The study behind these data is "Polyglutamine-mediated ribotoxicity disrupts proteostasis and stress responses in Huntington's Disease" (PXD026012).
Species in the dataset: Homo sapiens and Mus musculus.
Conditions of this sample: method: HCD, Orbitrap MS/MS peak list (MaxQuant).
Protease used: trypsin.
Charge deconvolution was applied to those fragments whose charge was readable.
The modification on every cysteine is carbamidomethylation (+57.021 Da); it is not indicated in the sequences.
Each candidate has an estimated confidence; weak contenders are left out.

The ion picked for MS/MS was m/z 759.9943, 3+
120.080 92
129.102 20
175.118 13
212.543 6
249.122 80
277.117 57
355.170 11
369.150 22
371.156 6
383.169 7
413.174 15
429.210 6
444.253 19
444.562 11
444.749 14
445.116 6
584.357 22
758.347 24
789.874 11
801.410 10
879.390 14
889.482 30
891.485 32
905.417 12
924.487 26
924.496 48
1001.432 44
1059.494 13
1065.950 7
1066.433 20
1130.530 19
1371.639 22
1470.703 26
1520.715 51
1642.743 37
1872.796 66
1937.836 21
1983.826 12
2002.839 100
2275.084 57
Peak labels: {"y1": 175.118, "y5": 584.357, "y8": 924.496, "y12": 1371.639, "y13": 1470.703, "y15": 1642.743, "y16^2": 879.390, "y17": 1872.796, "y18^2": 1001.432, "y19^2": 1065.950, "b2": 277.117, "y18-CH4SO": 1937.836, "y18-H2O": 1983.826, "a2": 249.122, "imm(F)": 120.080}
Best hit: FEEDDGDVAM[Oxidation]NDPQDGPRVR [99%]
Calculated mass: 2276.9604 Da | Mass error: +0.3 ppm | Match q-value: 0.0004 | Species: Mus musculus | Neutral mass: 2276.961 Da